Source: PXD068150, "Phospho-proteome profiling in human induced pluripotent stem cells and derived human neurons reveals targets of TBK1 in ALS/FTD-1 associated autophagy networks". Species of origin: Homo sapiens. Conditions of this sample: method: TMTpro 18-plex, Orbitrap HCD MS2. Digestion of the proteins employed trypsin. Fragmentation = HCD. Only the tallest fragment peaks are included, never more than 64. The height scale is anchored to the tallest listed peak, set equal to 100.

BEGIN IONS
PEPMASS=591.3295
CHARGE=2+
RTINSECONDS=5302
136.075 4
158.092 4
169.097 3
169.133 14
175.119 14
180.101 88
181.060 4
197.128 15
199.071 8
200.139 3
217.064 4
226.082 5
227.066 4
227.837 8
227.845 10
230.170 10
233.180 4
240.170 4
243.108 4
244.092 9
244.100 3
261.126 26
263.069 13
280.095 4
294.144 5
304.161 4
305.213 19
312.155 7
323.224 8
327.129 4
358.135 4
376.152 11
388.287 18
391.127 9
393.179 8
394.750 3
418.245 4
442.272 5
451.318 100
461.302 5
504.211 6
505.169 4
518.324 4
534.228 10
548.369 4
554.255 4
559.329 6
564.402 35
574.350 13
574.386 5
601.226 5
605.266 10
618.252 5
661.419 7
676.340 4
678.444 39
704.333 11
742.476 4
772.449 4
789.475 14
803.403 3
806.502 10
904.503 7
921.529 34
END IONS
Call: LM[Oxidation]DQNLK[TMTpro] (prob. 0.99)
Modified residues: oxidation on M2 and a TMTpro tag on K7
Calculated monoisotopic mass: 1180.6446 Da
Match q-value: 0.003
Neutral mass: 1180.644 Da
Annotation: 197.128 = b2-CH4SO, 243.108 = int(QN), 244.092 = int(DQ), 261.126 = b2, 263.069 = int(M[Oxidation]D), 305.213 = whole tag, 312.155 = b3-CH4SO, 358.135 = int(DQN), 376.152 = b3, 391.127 = int(M[Oxidation]DQ), 451.318 = y1, 504.211 = b4, 505.169 = int(M[Oxidation]DQN), 554.255 = b5-CH4SO, 559.329 = precursor-CH4SO++, 564.402 = y2, 601.226 = b5-NH3, 618.252 = b5, 661.419 = y3-NH3, 678.444 = y3, 789.475 = y4-NH3, 806.502 = y4, 904.503 = y5-NH3, 921.529 = y5